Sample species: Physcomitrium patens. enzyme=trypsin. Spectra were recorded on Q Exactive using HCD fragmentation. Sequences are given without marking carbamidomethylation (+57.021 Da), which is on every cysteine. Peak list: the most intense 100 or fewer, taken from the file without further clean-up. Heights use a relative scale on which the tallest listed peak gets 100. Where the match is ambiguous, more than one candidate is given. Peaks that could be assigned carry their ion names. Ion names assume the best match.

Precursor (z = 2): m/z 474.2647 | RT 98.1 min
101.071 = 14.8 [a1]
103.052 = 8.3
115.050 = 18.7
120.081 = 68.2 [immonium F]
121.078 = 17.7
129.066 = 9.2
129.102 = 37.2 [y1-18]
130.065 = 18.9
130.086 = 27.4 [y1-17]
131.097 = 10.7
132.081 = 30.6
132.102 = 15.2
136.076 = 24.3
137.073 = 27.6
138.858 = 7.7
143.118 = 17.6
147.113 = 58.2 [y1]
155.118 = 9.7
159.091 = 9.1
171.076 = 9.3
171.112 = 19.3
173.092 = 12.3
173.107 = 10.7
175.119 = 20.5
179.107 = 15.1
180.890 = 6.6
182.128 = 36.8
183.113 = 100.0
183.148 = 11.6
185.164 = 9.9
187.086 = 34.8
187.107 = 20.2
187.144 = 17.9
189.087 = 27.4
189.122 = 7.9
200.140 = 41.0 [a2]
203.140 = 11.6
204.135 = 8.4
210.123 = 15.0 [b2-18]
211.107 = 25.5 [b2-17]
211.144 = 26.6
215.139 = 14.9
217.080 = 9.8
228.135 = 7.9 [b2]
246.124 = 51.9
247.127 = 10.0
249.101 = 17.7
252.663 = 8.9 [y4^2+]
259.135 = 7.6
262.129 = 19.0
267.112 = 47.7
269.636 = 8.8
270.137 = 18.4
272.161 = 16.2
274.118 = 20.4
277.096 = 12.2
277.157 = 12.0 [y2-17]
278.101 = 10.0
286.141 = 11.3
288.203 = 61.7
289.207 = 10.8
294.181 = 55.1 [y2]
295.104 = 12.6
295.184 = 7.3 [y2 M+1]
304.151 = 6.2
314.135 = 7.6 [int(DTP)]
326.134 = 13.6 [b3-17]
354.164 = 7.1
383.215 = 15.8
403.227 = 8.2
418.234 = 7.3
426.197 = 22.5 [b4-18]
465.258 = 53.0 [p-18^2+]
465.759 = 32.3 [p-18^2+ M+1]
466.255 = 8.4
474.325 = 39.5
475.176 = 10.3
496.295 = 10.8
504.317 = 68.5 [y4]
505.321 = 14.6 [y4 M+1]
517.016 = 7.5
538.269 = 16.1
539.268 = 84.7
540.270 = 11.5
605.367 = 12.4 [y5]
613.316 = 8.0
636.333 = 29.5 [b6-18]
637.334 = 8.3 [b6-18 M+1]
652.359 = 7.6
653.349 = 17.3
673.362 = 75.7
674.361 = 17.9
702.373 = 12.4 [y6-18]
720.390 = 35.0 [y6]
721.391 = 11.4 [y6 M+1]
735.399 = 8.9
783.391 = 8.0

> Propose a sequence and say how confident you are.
{"QVDTPLFK": 0.98}